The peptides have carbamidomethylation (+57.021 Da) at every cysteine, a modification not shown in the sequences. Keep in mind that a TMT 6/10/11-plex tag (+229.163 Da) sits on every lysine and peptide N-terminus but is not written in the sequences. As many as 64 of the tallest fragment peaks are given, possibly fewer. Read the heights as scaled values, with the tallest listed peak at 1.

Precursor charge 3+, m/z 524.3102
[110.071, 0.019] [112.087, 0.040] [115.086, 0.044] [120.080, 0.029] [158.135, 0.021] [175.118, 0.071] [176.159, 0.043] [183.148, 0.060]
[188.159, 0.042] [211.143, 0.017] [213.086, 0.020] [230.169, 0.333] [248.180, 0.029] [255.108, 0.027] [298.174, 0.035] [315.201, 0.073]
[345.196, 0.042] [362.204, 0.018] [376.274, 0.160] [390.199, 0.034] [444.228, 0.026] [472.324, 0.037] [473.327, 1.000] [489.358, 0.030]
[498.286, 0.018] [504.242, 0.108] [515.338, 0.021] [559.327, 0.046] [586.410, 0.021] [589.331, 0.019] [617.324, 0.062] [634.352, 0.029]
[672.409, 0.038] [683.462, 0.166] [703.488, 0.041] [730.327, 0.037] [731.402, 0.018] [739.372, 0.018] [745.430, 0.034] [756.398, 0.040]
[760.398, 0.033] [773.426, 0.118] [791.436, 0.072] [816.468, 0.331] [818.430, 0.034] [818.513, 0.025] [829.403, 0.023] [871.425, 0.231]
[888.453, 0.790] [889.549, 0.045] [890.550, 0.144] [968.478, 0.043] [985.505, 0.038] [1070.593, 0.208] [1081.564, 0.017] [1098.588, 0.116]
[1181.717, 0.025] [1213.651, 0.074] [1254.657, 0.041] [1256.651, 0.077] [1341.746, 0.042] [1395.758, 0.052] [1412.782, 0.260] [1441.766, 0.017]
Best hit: CNLRDPIPK, probability 99%
Modifications: only the fixed ones; Formula: C63[13C]8H121N17[15N]2O18S; Monoisotopic mass: 1569.9067 Da; Bond coverage: 8 of 8; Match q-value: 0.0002
Annotation: 112.087 [R-NH3 immonium], 183.148 [internal-PI-CO], 211.143 [internal-PI], 213.086 [internal-DP], 230.169 [cleaved tag], 362.204 [a1], 376.274 [y1], 390.199 [b1], 473.327 [y2], 504.242 [b2], 586.410 [y3], 589.331 [a3], 617.324 [b3], 683.462 [y4], 745.430 [a4], 756.398 [b4-NH3], 773.426 [b4], 871.425 [b5-NH3], 888.453 [b5], 968.478 [b6-NH3], 985.505 [b6], 1070.593 [a7], 1081.564 [b7-NH3], 1098.588 [b7], 1181.717 [y8]

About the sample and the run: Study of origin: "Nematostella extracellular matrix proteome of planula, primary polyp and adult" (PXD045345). Sampled organism(s): Nematostella vectensis. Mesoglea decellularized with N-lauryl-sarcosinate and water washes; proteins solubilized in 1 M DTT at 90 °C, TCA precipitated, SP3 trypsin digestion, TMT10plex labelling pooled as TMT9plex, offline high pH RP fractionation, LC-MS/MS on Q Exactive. Experimental condition: material: decellularized mesoglea (extracellular matrix). Proteins were subjected to digestion with trypsin. The experiment used Q Exactive as its mass spectrometer.